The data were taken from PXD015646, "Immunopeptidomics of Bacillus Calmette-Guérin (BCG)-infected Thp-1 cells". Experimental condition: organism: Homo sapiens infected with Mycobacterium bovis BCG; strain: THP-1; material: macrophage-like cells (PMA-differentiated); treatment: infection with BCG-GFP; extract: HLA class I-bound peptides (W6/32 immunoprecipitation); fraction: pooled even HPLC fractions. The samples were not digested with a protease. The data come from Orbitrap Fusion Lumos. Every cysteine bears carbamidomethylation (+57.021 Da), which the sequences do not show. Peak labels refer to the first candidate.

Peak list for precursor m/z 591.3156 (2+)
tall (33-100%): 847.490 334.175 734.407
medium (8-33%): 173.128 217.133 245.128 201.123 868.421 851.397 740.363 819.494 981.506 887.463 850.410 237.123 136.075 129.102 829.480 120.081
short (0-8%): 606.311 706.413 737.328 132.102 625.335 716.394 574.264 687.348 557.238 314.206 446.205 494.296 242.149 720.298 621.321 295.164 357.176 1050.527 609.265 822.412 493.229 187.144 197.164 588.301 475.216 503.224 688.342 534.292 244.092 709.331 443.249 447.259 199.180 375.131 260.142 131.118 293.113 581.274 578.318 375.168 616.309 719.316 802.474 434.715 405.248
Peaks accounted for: y1 +L (132.102) | y2 +Y (295.164) | y4 +KA (494.296) | y5 +M (625.335) | y6 +D (740.363) | y7 +Q (868.421) | y7^2 (434.715) | y8 +I (981.506) | b2 +SL (201.123) | b3 +I (314.206) | b8 (887.463) | b9 +Y (1050.527) | y7-18 (850.410) | y7-17 (851.397) | a2 (173.128) | int IQD (357.176) | int QDM (375.131) | int DMK (375.168) | int DMKA (446.205) | int QDMK (503.224) | Y immonium (136.075)
Candidates:
1) SLIQDMKAYL - very strong
PTMs: none
Theoretical neutral mass: 1180.6162 Da
Precursor mass error: +0.4 ppm
Share of listed intensity explained: 34%
Bond coverage: 7 of 9
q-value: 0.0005
Protein: Leucine-zipper-like transcriptional regulator 1 (LZTR1, Q8N653)